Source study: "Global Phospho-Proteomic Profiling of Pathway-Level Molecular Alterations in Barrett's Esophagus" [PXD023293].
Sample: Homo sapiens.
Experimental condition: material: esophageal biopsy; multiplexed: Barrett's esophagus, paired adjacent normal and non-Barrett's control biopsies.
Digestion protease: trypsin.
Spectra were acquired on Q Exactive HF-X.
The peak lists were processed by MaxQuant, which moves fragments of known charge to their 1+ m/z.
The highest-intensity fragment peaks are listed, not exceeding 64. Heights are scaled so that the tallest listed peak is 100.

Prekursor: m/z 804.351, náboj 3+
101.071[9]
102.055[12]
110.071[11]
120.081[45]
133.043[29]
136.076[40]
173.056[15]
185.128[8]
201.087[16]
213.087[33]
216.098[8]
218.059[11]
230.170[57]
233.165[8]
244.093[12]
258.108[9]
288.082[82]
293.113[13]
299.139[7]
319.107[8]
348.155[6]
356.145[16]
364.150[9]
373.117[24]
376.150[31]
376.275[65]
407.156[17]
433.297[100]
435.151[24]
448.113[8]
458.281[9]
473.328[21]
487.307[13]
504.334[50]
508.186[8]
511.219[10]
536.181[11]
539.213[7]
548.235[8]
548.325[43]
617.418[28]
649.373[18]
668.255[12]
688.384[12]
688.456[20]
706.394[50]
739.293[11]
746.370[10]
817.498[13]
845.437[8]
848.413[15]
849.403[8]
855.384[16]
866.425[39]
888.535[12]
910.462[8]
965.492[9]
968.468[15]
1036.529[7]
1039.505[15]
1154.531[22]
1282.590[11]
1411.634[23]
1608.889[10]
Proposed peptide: DGDFIC[Carbamidomethyl]PDYYEAVC[Carbamidomethyl]GTDGK[TMT6plex]
Certainty: very high
Modified residues: carbamidomethylation on C6, carbamidomethylation on C14 and a TMT 6/10/11-plex tag on K19
Molecular formula: C101[13C]4H152N23[15N]O37S2
Bonds covered: 12 of 18
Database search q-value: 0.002
Protein: Serine protease inhibitor Kazal-type 5 (SPINK5, Q9NQ38)
Protein positions: 106-124
Taxon: Homo sapiens
Measured neutral mass: 2410.031 Da
Matched peaks:
101.071[9] <?>
102.055[12] <immonium E>
110.071[11] <?>
120.081[45] <immonium F>
133.043[29] <immonium C(cam)>
136.076[40] <immonium Y>
173.056[15] <b2>
185.128[8] <?>
201.087[16] <internal EA>
213.087[33] <internal PD>
216.098[8] <?>
218.059[11] <internal C[Carbamidomethyl]G>
230.170[57] <cleaved tag>
233.165[8] <?>
244.093[12] <?>
258.108[9] <?>
288.082[82] <b3>
293.113[13] <internal YE>
299.139[7] <?>
319.107[8] <internal C[Carbamidomethyl]GT>
348.155[6] <?>
356.145[16] <?>
364.150[9] <internal YEA>
373.117[24] <internal C[Carbamidomethyl]PD>
376.150[31] <internal PDY>
376.275[65] <y1>
407.156[17] <a4>
433.297[100] <y2>
435.151[24] <b4>
448.113[8] <?>
458.281[9] <?>
473.328[21] <?>
487.307[13] <?>
504.334[50] <?>
508.186[8] <?>
511.219[10] <?>
536.181[11] <internal C[Carbamidomethyl]PDY>
539.213[7] <internal PDYY>
548.235[8] <b5>
548.325[43] <y3>
617.418[28] <?>
649.373[18] <y4>
668.255[12] <internal PDYYE>
688.384[12] <y5-H2O>
688.456[20] <?>
706.394[50] <y5>
739.293[11] <internal PDYYEA>
746.370[10] <?>
817.498[13] <?>
845.437[8] <?>
848.413[15] <y6-H2O>
849.403[8] <y6-NH3>
855.384[16] <?>
866.425[39] <y6>
888.535[12] <?>
910.462[8] <?>
965.492[9] <y7>
968.468[15] <?>
1036.529[7] <y8>
1039.505[15] <?>
1154.531[22] <?>
1282.590[11] <?>
1411.634[23] <?>
1608.889[10] <?>